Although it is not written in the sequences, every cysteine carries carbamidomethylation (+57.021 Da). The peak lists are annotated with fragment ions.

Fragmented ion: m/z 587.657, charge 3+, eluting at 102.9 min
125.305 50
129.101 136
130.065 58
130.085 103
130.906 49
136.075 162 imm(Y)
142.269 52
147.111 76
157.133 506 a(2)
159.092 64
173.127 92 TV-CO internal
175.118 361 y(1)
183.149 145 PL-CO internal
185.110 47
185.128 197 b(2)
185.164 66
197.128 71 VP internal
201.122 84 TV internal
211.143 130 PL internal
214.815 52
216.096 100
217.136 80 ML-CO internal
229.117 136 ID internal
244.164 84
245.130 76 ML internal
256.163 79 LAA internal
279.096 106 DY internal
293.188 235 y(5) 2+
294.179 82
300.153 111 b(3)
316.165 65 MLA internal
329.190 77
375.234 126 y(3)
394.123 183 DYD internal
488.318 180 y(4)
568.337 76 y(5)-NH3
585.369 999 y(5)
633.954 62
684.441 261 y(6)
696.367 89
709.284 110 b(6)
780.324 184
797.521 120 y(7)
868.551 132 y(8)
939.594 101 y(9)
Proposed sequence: AIDYDMLAAIVPLTVR
Estimated confidence: 99%
Chemical formula: C80H133N19O23S; Calculated monoisotopic mass: 1759.9542 Da; Explained intensity: 77%; Bonds covered: 11 of 15; Source protein: Vitamin B12-dependent ribonucleotide reductase (nrdZ, A0A0K2GB93); Location: 305-320; Taxon: Nitrospira moscoviensis; Measured neutral mass: 1759.949 Da; Residues the ladder does not order: A1-I2, Y4-M6, T14-V15

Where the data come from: Sample organism: Nitrospira moscoviensis. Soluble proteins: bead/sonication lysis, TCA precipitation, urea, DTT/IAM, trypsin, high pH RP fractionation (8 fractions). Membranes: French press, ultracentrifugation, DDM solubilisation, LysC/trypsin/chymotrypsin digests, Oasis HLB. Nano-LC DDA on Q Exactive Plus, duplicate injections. Conditions of this sample: run type: fraction series; strain: M-1; genome: NZ_CP011801.1; material: cells; medium: NOB mineral salts medium with nitrite; setting: membrane bioreactor, steady state; extract: soluble protein fraction, high pH reversed-phase fractionated; fraction: high pH fraction 6. The sample was digested using trypsin.